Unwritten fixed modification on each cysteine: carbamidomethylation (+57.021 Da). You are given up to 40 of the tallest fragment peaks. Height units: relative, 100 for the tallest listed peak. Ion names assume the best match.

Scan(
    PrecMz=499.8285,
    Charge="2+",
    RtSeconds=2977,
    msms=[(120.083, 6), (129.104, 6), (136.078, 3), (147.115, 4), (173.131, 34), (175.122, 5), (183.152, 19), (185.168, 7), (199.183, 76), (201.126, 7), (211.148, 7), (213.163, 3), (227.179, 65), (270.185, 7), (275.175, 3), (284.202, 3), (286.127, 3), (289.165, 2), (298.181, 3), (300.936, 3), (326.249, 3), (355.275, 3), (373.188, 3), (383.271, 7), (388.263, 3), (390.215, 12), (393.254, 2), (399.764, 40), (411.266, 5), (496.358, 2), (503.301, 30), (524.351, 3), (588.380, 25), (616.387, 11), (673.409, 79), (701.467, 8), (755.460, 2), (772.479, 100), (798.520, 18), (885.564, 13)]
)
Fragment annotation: [(175.122, "y1 +R"), (289.165, "y2 +N"), (390.215, "y3 +T"), (503.301, "y4 +L"), (616.387, "y5 +I"), (673.409, "y6 +G"), (772.479, "y7 +V"), (885.564, "y8 +L"), (227.179, "b2 +IL"), (326.249, "b3 +V"), (383.271, "b4 +G"), (496.358, "b5 +I"), (373.188, "y3-NH3"), (199.183, "a2"), (355.275, "a4"), (185.168, "int LV-CO"), (213.163, "int LV"), (270.185, "int LVG"), (284.202, "int GIL")]
Best hit: ILVGILTNR
Match confidence: 50%
Could also be: ILVGIITNR (50%)
Precursor neutral mass: 997.642 Da

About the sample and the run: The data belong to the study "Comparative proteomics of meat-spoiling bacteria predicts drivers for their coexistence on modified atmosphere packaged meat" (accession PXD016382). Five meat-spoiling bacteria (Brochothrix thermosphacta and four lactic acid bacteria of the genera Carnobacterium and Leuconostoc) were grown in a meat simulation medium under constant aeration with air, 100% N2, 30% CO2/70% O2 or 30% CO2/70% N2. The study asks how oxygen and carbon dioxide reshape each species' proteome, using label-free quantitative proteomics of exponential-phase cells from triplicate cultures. Sample conditions: material: bacterial cells; medium: meat simulation medium; time: exponential growth phase. enzyme=trypsin. The instrument was Q Exactive HF-X, and the fragmentation method was HCD.